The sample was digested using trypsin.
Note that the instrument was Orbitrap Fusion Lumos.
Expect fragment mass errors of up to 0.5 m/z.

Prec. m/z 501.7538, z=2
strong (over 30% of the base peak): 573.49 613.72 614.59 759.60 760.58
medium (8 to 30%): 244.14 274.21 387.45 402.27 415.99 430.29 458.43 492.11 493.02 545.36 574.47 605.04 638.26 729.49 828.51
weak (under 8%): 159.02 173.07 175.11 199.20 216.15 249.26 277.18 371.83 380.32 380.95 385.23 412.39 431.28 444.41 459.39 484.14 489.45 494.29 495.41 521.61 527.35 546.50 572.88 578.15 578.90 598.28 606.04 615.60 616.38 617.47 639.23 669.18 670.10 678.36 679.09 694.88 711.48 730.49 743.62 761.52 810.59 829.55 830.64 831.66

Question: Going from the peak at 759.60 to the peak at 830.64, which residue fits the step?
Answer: The peaks are 71.04 apart, matching alanine (A) with residue mass 71.04.

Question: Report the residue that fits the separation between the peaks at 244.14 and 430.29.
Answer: The step is 186.15; tryptophan (W) has residue mass 186.08 and matches it.

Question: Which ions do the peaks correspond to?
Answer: 216.15: a3, 244.14: b3, 274.21: y2, 387.45: y3, 402.27: a4, 412.39: b4-H2O, 415.99: y7^2, 430.29: b4, 431.28: b4 isotope, 444.41: y8^2, 458.43: y4, 459.39: y4 isotope, 493.02: parent-H2O^2, 527.35: b5-H2O, 545.36: b5, 546.50: b5 isotope, 573.49: y5, 574.47: y5 isotope, 598.28: b6-H2O, 616.38: b6, 617.47: b6 isotope, 711.48: b7-H2O, 729.49: b7, 730.49: b7 isotope, 759.60: y6, 760.58: y6 isotope, 810.59: b8-H2O, 828.51: b8, 829.55: b8 isotope, 830.64: y7, 831.66: y7 isotope

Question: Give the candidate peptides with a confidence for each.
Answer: DGAWDALVR, very high

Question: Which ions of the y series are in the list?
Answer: y2, y3, y4, y5, y6, y7 and y8.

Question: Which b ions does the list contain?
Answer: b3, b4, b5, b6, b7 and b8.